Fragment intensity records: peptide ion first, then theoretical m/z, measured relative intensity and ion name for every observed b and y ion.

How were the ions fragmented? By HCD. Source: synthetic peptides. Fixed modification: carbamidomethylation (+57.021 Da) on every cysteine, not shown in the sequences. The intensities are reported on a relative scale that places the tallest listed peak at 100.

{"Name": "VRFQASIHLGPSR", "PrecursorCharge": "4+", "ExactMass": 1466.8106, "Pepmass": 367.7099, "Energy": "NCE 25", "peak_list": [[128.592,2,"b2²⁺"],[175.119,8,"y1"],[180.106,4,"y3²⁺"],[202.126,2,"b3²⁺"],[256.177,44,"b2"],[262.151,4,"y2"],[265.158,2,"y5²⁺"],[266.156,8,"b4²⁺"],[289.500,3,"y8³⁺"],[301.674,2,"b5²⁺"],[333.688,84,"y6²⁺"],[359.204,20,"y3"],[390.230,17,"y7²⁺"],[403.245,17,"b3"],[404.888,1,"y11³⁺"],[416.225,100,"y4"],[431.907,1,"b12³⁺"],[433.746,61,"y8²⁺"],[456.921,52,"y12³⁺"],[469.264,65,"y9²⁺"],[470.262,10,"b8²⁺"],[529.309,75,"y5"],[531.304,29,"b4"],[533.294,3,"y10²⁺"],[555.314,1,"b10²⁺"],[602.341,5,"b5"],[606.828,2,"y11²⁺"],[666.368,28,"y6"],[689.373,1,"b6"],[779.452,2,"y7"],[802.457,3,"b7"],[866.484,1,"y8"]]}

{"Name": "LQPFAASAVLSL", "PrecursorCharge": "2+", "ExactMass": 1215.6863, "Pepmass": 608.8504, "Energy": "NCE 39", "peak_list": [[132.102,58,"y1"],[219.134,100,"y2"],[242.150,55,"b2"],[332.218,5,"y3"],[557.308,8,"b5"],[628.345,6,"b6"],[715.377,8,"b7"],[786.414,13,"b8"],[885.483,4,"b9"]]}

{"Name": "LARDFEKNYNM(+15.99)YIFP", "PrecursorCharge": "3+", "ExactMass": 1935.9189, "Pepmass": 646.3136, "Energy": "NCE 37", "peak_list": [[116.071,100,"y1"],[185.128,2,"b2"],[263.139,30,"y2"],[341.230,5,"b3"],[366.687,1,"b6²⁺"],[456.257,6,"b4"],[487.756,2,"b8²⁺"],[569.288,7,"b9²⁺"],[603.325,8,"b5"],[626.309,10,"b10²⁺"],[699.827,9,"b11²⁺"],[732.367,24,"b6"],[741.342,9,"y11²⁺"],[781.359,4,"b12²⁺"],[860.462,4,"b7"],[974.505,5,"b8"],[1137.569,4,"b9"],[1251.612,3,"b10"]]}

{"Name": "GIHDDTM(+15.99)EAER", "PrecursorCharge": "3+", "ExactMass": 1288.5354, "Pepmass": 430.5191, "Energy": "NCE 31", "peak_list": [[171.113,4,"b2"],[175.119,29,"y1"],[304.162,27,"y2"],[308.172,11,"b3"],[326.142,6,"y5²⁺"],[375.199,68,"y3"],[393.658,6,"b7²⁺"],[423.199,5,"b4"],[504.241,100,"y4"],[538.226,17,"b5"],[639.273,30,"b6"],[651.277,6,"y5"],[786.309,5,"b7"]]}

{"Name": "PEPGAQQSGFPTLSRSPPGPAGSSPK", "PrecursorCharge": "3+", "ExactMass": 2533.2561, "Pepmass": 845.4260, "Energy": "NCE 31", "peak_list": [[147.113,11,"y1"],[227.103,90,"b2"],[244.166,86,"y2"],[324.155,3,"b3"],[331.198,22,"y3"],[381.177,8,"b4"],[418.230,5,"y4"],[447.738,9,"y10²⁺"],[452.214,12,"b5"],[475.251,15,"y5"],[546.288,2,"y6"],[580.273,9,"b6"],[612.820,10,"y13²⁺"],[643.341,9,"y7"],[669.362,4,"y14²⁺"],[700.362,7,"y8"],[719.886,6,"y15²⁺"],[768.412,100,"y16²⁺"],[795.363,3,"b8"],[797.415,15,"y9"],[841.947,15,"y17²⁺"],[870.457,53,"y18²⁺"],[894.468,33,"y10"],[913.973,95,"y19²⁺"],[917.958,5,"b18²⁺"],[946.469,6,"b19²⁺"],[978.003,65,"y20²⁺"],[981.500,14,"y11"],[999.453,5,"b10"],[1042.032,34,"y21²⁺"],[1077.551,14,"y22²⁺"],[1106.061,34,"y23²⁺"],[1137.601,6,"y12"],[1146.056,13,"b24²⁺"],[1154.588,98,"y24²⁺"],[1219.109,4,"y25²⁺"],[1224.633,5,"y13"],[1397.670,3,"b14"],[1535.818,12,"y16"]]}

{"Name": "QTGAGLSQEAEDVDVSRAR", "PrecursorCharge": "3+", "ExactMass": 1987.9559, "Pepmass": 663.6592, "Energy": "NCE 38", "peak_list": [[175.119,100,"y1"],[230.114,38,"b2"],[246.156,16,"y2"],[287.135,13,"b3"],[294.682,36,"y5²⁺"],[401.730,64,"y7²⁺"],[459.244,23,"y8²⁺"],[523.765,13,"y9²⁺"],[559.283,43,"y10²⁺"],[588.358,49,"y5"],[615.310,20,"b7"],[623.805,44,"y11²⁺"],[731.350,64,"y13²⁺"],[787.892,26,"y14²⁺"],[802.453,33,"y7"],[816.403,90,"y15²⁺"],[880.432,32,"y17²⁺"],[917.480,15,"y8"],[930.956,15,"y18²⁺"]]}

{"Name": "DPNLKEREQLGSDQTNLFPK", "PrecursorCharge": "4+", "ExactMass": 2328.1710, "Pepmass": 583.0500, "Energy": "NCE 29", "peak_list": [[147.113,49,"y1"],[213.087,7,"b2"],[244.166,100,"y2"],[327.130,15,"b3"],[360.208,5,"y6²⁺"],[391.234,39,"y3"],[440.214,14,"b4"],[494.911,7,"b13³⁺"],[504.318,26,"y4"],[555.781,18,"b9²⁺"],[568.309,11,"b5"],[571.280,5,"b15³⁺"],[612.323,18,"b10²⁺"],[618.361,46,"y5"],[640.833,19,"b11²⁺"],[684.349,42,"b12²⁺"],[719.409,38,"y6"],[741.863,61,"b13²⁺"],[805.892,26,"b14²⁺"],[856.416,7,"b15²⁺"]]}

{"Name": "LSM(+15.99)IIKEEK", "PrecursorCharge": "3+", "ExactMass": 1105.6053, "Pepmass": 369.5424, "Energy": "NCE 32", "peak_list": [[147.113,44,"y1"],[201.123,6,"b2"],[267.150,2,"y4²⁺"],[276.155,48,"y2"],[323.692,5,"y5²⁺"],[348.159,50,"b3"],[380.234,15,"y6²⁺"],[405.198,51,"y3"],[453.752,18,"y7²⁺"],[461.243,10,"b4"],[497.268,36,"y8²⁺"],[533.293,85,"y4"],[646.377,100,"y5"],[759.461,93,"y6"]]}

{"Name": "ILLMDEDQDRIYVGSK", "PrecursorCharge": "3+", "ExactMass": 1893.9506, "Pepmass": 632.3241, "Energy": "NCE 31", "peak_list": [[147.113,14,"y1"],[227.175,53,"b2"],[234.145,9,"y2"],[291.166,23,"y3"],[340.259,8,"b3"],[390.235,12,"y4"],[533.288,7,"y9²⁺"],[553.298,6,"y5"],[590.801,2,"y10²⁺"],[655.323,16,"y11²⁺"],[712.836,28,"y12²⁺"],[778.357,55,"y13²⁺"],[822.483,7,"y7"],[834.898,100,"y14²⁺"],[891.441,16,"y15²⁺"],[937.510,2,"y8"],[1065.569,2,"y9"],[1424.665,2,"y12"]]}

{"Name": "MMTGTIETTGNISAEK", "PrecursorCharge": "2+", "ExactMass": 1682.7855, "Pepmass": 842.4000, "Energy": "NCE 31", "peak_list": [[147.113,11,"y1"],[263.088,35,"b2"],[276.155,8,"y2"],[347.193,11,"y3"],[364.136,15,"b3"],[421.157,3,"b4"],[434.225,44,"y4"],[522.205,4,"b5"],[547.309,14,"y5"],[661.352,7,"y6"],[711.360,2,"y14²⁺"],[718.373,33,"y7"],[819.421,36,"y8"],[920.468,63,"y9"],[1049.511,100,"y10"],[1162.595,47,"y11"],[1263.643,15,"y12"],[1320.664,25,"y13"],[1421.712,28,"y14"]]}

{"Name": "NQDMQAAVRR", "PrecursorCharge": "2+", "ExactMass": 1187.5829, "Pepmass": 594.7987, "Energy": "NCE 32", "peak_list": [[175.119,33,"y1"],[243.109,16,"b2"],[350.714,4,"y6²⁺"],[358.136,14,"b3"],[416.235,100,"y7²⁺"],[473.748,10,"y8²⁺"],[489.176,3,"b4"],[501.326,3,"y4"],[537.777,9,"y9²⁺"],[572.363,4,"y5"],[700.421,4,"y6"],[831.462,3,"y7"],[858.377,2,"b8"],[946.489,6,"y8"],[1014.479,13,"b9"]]}

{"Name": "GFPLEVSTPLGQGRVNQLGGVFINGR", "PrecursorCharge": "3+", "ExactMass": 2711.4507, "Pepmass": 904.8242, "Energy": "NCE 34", "peak_list": [[175.119,16,"y1"],[232.140,5,"y2"],[346.183,5,"y3"],[459.267,4,"y4"],[606.336,7,"y5"],[743.916,8,"y14²⁺"],[762.426,2,"y7"],[807.945,4,"y15²⁺"],[819.447,18,"y8"],[836.456,15,"y16²⁺"],[892.998,4,"y17²⁺"],[932.531,10,"y9"],[941.524,100,"y18²⁺"],[976.023,7,"b19²⁺"],[1035.564,29,"y20²⁺"],[1174.633,5,"y11"],[1273.701,5,"y12"]]}

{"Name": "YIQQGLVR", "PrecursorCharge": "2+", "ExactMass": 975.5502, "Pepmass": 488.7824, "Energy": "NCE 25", "peak_list": [[175.119,9,"y1"],[222.650,1,"y4²⁺"],[274.187,11,"y2"],[277.155,32,"b2"],[286.679,1,"y5²⁺"],[350.709,22,"y6²⁺"],[387.271,3,"y3"],[405.213,11,"b3"],[407.251,9,"y7²⁺"],[444.293,27,"y4"],[533.272,2,"b4"],[572.352,37,"y5"],[590.293,1,"b5"],[700.410,100,"y6"],[703.377,1,"b6"],[802.446,1,"b7"],[813.494,6,"y7"]]}

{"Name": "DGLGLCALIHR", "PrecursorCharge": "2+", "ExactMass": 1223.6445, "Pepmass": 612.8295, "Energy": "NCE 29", "peak_list": [[173.056,5,"b2"],[175.119,18,"y1"],[286.140,17,"b3"],[312.178,31,"y2"],[343.161,33,"b4"],[385.211,12,"y6²⁺"],[425.262,24,"y3"],[441.753,11,"y7²⁺"],[456.245,11,"b5"],[470.263,55,"y8²⁺"],[526.805,23,"y9²⁺"],[538.346,19,"y4"],[555.316,28,"y10²⁺"],[609.383,37,"y5"],[616.276,3,"b6"],[687.313,6,"b7"],[769.414,100,"y6"],[800.397,7,"b8"],[882.498,23,"y7"],[913.481,3,"b9"],[939.519,78,"y8"],[1050.540,7,"b10"],[1052.603,1,"y9"]]}